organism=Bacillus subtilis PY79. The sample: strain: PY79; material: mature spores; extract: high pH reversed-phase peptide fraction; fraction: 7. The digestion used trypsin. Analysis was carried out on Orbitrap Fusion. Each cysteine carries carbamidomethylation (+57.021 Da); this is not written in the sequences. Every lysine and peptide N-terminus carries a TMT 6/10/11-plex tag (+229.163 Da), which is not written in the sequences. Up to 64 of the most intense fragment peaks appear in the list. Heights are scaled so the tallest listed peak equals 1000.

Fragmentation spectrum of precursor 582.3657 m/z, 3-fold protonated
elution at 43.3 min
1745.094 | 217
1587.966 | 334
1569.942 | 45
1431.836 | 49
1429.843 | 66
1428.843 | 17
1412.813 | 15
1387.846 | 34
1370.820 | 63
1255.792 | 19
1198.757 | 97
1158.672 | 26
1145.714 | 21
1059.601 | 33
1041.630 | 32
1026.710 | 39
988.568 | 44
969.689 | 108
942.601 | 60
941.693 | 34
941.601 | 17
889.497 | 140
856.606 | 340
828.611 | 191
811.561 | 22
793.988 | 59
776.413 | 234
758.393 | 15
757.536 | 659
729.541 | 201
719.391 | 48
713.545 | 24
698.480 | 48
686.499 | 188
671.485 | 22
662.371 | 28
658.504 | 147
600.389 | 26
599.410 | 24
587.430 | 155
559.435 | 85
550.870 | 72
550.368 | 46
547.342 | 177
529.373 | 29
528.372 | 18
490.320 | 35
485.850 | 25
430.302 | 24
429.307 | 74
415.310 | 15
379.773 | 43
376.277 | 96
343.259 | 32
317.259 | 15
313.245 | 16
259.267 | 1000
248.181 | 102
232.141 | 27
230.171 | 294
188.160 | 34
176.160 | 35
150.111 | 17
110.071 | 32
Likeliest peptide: KVAVLGGDGNK [very high, 99%]
Formula: C69[13C]12H140N17[15N]3O21
Theoretical neutral mass: 1744.0816 Da
Precursor mass error: -3.6 ppm
Matched intensity: 58%
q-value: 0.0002
From protein: GTP cyclohydrolase 1 type 2 homolog (yqfO, P54472)
Taxon: Bacillus subtilis
Peak identities: 230.171 is intact tag, 376.277 is y1, 490.320 is y2, 547.342 is y3, 559.435 is a1, 587.430 is b1, 658.504 is a2, 662.371 is y4, 686.499 is b2, 719.391 is y5, 729.541 is a3, 757.536 is b3, 776.413 is y6, 828.611 is a4, 856.606 is b4, 889.497 is y7, 941.693 is a5, 969.689 is b5, 988.568 is y8, 1026.710 is b6, 1059.601 is y9, 1158.672 is y10, 1198.757 is b8, 1255.792 is b9, 1745.094 is p